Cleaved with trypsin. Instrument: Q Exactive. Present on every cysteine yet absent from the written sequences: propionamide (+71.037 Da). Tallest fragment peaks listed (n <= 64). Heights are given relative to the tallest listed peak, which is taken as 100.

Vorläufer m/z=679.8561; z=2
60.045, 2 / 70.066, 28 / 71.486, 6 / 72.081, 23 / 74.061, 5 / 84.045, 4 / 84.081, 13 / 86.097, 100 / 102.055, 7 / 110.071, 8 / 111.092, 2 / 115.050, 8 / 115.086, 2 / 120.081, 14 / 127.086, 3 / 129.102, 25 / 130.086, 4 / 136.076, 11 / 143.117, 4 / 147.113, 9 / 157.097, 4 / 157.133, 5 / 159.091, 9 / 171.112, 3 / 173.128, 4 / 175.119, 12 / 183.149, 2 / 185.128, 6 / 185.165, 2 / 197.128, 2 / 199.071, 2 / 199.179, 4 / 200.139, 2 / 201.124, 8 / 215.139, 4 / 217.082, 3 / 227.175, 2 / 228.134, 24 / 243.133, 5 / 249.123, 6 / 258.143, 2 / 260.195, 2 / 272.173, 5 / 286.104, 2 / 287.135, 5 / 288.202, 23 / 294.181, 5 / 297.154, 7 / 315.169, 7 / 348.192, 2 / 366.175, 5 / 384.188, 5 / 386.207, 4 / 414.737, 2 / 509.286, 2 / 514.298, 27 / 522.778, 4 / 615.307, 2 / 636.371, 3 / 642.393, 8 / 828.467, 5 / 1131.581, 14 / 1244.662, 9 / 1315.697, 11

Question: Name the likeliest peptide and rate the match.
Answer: [Carbamyl]-ALSSEWKPEIR
Chance of being right: 85%
Close rivals: nothing close

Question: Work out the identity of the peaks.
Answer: y1 (175.119), y2 (288.202), y4 (514.298), y5 (642.393), y6 (828.467), y6(2+) (414.737), y8(2+) (522.778), y9 (1131.581), y10 (1244.662), b1 (115.050), b2 (228.134), b3 (315.169), b3-H2O (297.154), b4-H2O (384.188), a2 (200.139), int. LS-CO (173.128), int. SE-H2O (199.071), int. LS (201.124), int. EI-CO (215.139), int. SE (217.082), int. EI (243.133), immonium S (60.045), immonium P (70.066), immonium E-H2O (84.045), immonium K-NH3 (84.081), immonium L/I (86.097), immonium E (102.055), immonium W (159.091)

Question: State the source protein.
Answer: Neural cell adhesion molecule 1 (NCAM1, P13591), residues 651 to 661.

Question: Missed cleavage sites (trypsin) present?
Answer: Zero.

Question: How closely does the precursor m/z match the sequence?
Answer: Since the calculated m/z is 679.8568, the error works out to -1.0 ppm.